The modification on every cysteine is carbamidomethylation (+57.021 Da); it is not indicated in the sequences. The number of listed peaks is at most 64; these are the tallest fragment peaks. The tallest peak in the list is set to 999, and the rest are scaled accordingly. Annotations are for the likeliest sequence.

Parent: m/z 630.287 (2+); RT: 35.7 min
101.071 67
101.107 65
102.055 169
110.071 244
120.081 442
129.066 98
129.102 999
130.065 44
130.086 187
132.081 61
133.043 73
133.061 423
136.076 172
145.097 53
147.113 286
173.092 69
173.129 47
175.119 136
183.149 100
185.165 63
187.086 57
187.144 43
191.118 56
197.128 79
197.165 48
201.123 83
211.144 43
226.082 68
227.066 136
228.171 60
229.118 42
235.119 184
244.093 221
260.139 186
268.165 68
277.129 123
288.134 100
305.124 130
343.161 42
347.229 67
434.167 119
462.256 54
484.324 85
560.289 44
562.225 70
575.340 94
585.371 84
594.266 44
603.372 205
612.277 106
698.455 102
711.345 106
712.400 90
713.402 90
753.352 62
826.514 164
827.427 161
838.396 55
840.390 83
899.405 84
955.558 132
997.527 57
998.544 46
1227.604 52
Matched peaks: {"133.061": "y1", "288.134": "b2", "899.405": "b7", "244.093": "y2-H2O", "343.161": "y3-H2O", "260.139": "a2", "612.277": "int. PHFTE", "711.345": "int. PHFTEV", "102.055": "imm(E)", "110.071": "imm(H)", "120.081": "imm(F)"}
Match: TWPHFTEVEN (0.90)
Matched intensity: 27%
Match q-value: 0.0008
Protein: N-acetylmuramoyl-L-alanine amidase (Pglyrp2, Q8VCS0)
Taxon: Mus musculus
Probably co-isolated: KVITAFNDGLNHLDSLK/3 at m/z 629.01, with y1 147.113, b2 228.171, y3 347.229, y4 462.256, y5 575.340, y6 712.400

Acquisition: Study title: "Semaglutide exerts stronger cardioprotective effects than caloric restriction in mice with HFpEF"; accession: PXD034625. Sample species: Mus musculus. Experimental condition: material: blood plasma. Peptides were generated by digestion with trypsin. Precursors were fragmented using HCD.